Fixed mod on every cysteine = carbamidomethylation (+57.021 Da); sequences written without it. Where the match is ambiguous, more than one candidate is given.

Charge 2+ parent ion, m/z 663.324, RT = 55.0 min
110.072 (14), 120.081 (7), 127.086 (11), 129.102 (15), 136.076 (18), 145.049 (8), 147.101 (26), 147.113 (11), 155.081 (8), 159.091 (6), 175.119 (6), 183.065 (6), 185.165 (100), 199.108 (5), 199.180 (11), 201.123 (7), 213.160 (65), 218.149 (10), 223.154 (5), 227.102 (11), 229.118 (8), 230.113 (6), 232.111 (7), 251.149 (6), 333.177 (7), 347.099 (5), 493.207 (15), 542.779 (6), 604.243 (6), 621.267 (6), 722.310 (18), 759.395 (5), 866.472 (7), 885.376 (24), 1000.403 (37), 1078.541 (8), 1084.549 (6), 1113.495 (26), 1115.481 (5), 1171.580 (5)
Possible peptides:
- VLLDYTQCDAK [0.99]
Mods: only the fixed ones; Elemental formula: C57H92N14O20S; Calculated monoisotopic mass: 1324.6333 Da; Bond coverage: 9 of 10; Precursor neutral mass: 1324.633 Da; Order not shown by the fragments: V1-L2
Identified fragments:
110.072 14 n/a
120.081 7 n/a
127.086 11 n/a
129.102 15 y(1)-18
136.076 18 Imm-Y
145.049 8 n/a
147.101 26 n/a
147.113 11 y(1)
155.081 8 n/a
159.091 6 n/a
175.119 6 n/a
183.065 6 n/a
185.165 100 a(2)
199.108 5 n/a
199.180 11 n/a
201.123 7 y(2)-17
213.160 65 b(2)
218.149 10 y(2)
223.154 5 n/a
227.102 11 n/a
229.118 8 int. LD
230.113 6 int. TQ
232.111 7 n/a
251.149 6 n/a
333.177 7 y(3)
347.099 5 int. CDA
493.207 15 y(4)
542.779 6 n/a
604.243 6 y(5)-17
621.267 6 y(5)
722.310 18 y(6)
759.395 5 n/a
866.472 7 n/a
885.376 24 y(7)
1000.403 37 y(8)
1078.541 8 n/a
1084.549 6 n/a
1113.495 26 y(9)
1115.481 5 n/a
1171.580 5 n/a

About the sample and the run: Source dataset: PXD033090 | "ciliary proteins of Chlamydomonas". The origin of the sample is Chlamydomonas reinhardtii. The study asks how different transition zone proteins control the protein composition of cilia in Chlamydomonas reinhardtii. Cilia were isolated from wild type and three transition zone mutants (tctn1, cep290, nphp4) and profiled by label-free proteomics. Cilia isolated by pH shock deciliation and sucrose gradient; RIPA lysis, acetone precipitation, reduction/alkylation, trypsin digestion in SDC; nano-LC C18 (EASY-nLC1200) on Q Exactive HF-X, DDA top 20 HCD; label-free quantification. Peptides were generated by digestion with trypsin. Acquired with HCD fragmentation.